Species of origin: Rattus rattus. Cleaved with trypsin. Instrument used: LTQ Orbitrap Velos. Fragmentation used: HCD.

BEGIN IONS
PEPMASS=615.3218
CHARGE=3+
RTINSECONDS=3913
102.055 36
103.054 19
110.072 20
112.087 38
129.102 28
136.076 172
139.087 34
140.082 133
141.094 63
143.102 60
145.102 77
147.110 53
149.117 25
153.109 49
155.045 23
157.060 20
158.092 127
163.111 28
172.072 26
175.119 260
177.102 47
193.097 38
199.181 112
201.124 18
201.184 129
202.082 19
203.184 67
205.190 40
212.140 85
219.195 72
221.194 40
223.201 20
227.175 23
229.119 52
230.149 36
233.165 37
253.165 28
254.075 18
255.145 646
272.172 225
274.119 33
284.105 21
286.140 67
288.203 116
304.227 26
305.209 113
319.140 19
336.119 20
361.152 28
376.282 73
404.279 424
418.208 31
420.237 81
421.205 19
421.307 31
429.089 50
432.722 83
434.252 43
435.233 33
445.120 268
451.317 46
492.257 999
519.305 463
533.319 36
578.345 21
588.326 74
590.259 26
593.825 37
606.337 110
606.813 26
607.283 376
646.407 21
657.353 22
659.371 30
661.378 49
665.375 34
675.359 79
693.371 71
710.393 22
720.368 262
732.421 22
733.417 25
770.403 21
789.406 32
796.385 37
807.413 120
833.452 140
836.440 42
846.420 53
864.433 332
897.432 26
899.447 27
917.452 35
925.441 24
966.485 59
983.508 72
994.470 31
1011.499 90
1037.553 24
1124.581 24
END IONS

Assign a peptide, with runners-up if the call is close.
* (itraq8)-VDSSNGFLIDGYPR [0.99]

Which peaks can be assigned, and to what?
112.087 -> imm. R-NH3 | 136.076 -> imm. Y | 158.092 -> y1-NH3 | 172.072 -> int(NG) | 175.119 -> y1 | 199.181 -> int(LI-CO) | 201.124 -> int(ID-CO) | 202.082 -> int(SN) | 227.175 -> int(LI) | 229.119 -> int(ID) | 255.145 -> y2-NH3 | 272.172 -> y2 | 286.140 -> int(IDG) | 305.209 -> whole tag | 319.140 -> int(NGF) | 336.119 -> int(DGY) | 376.282 -> a1 | 404.279 -> b1 | 418.208 -> y3-NH3 | 435.233 -> y3 | 492.257 -> y4 | 519.305 -> b2 | 578.345 -> a3 | 588.326 -> b3-H2O | 590.259 -> y5-NH3 | 606.337 -> b3 | 607.283 -> y5 | 665.375 -> a4 | 675.359 -> b4-H2O | 693.371 -> b4 | 720.368 -> y6 | 789.406 -> b5-H2O | 807.413 -> b5 | 833.452 -> y7 | 836.440 -> a6 | 846.420 -> b6-H2O | 864.433 -> b6 | 983.508 -> a7 | 994.470 -> b7-NH3 | 1011.499 -> b7 | 1037.553 -> y9 | 1124.581 -> b8